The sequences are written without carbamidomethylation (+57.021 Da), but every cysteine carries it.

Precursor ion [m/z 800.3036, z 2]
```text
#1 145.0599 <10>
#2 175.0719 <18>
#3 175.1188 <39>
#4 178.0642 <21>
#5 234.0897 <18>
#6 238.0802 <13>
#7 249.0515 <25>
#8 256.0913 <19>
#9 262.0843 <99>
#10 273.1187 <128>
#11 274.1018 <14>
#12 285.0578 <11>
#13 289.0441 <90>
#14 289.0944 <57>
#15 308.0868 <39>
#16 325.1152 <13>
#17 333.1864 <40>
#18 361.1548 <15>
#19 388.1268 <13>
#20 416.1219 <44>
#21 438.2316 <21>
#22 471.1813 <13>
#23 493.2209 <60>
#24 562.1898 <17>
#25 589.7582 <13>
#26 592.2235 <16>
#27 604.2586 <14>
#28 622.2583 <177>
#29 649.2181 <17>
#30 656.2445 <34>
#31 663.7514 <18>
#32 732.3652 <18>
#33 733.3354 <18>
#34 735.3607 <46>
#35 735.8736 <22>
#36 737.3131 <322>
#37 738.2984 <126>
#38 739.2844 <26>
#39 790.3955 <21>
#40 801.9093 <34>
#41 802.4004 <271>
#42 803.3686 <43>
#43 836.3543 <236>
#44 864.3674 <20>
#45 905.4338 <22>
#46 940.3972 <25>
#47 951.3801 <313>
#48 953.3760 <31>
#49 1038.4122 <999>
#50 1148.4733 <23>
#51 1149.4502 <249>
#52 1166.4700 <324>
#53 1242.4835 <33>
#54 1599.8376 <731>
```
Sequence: GDTCQSDVDECSAR
Estimated probability: 0.99
Other possibilities: none
Elemental formula: C58H94N20O29S2; Mass error: -0.7 ppm; Backbone bonds with an ion: 9 of 13; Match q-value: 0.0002; Taxon: Homo sapiens; Residues the ladder does not order: G1-T3, V8-D9, S12-A13
Fragment annotation:
y9	1038.4122
y10	1166.4700
y8	951.3801
y10-NH3	1149.4502
y7	836.3543
y5	622.2583
TC internal	262.0843
y4	493.2209
CQ internal	289.0944
b4-H2O	416.1219
y3	333.1864
y1	175.1188
b3-H2O	256.0913
y11^2+	663.7514
TC-CO internal	234.0897
b5	562.1898
b6	649.2181
b3	274.1018
a2	145.0599

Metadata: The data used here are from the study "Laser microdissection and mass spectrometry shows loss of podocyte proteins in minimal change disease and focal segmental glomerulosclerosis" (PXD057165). In terms of species, the sample is from Homo sapiens. Conditions of this sample: material: kidney glomeruli (laser-microdissected, FFPE biopsy); clinical group: primary focal segmental glomerulosclerosis. Cleaved with trypsin. Tandem mass spectra were obtained on Q Exactive.